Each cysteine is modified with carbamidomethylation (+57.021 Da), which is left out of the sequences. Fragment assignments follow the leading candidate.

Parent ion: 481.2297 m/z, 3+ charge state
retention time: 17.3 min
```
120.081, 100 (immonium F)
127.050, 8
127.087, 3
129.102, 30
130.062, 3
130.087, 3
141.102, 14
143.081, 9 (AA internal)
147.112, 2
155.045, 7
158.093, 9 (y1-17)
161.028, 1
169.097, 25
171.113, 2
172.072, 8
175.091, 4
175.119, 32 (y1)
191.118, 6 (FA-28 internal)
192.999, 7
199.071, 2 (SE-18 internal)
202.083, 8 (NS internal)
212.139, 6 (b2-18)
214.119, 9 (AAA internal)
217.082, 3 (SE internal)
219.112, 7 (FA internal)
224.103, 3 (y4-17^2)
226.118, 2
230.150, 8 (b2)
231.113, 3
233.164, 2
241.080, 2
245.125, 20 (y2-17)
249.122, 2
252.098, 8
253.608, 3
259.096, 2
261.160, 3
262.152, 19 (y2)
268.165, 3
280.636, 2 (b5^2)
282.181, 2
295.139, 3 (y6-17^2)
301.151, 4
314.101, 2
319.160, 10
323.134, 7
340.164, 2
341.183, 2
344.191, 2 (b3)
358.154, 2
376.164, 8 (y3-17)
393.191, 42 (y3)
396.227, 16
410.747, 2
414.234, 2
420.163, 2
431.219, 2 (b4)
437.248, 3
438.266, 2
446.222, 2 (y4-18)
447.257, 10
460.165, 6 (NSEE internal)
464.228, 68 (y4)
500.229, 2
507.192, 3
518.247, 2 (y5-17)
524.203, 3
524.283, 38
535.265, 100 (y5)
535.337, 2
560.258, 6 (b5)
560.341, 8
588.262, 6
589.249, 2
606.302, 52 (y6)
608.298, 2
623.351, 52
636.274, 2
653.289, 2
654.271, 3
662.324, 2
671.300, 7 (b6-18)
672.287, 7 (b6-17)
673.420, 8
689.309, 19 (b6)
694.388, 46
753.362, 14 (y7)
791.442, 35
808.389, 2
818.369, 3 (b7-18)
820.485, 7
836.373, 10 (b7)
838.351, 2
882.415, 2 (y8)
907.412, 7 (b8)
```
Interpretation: TKNSEEFAAAMSR (very strong)
Molecular formula: C59H96N18O22S; Mass error: +0.4 ppm; Matched intensity: 58%; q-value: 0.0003; Measured neutral mass: 1440.667 Da; Stretches of unproven order: T1-K2

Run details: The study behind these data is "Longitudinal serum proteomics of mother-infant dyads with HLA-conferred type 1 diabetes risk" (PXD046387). Sample: Homo sapiens. The sample: material: serum; clinical group: HLA-conferred type 1 diabetes risk. Digestion protease: trypsin. MS instrument: Q Exactive HF | fragmentation: HCD.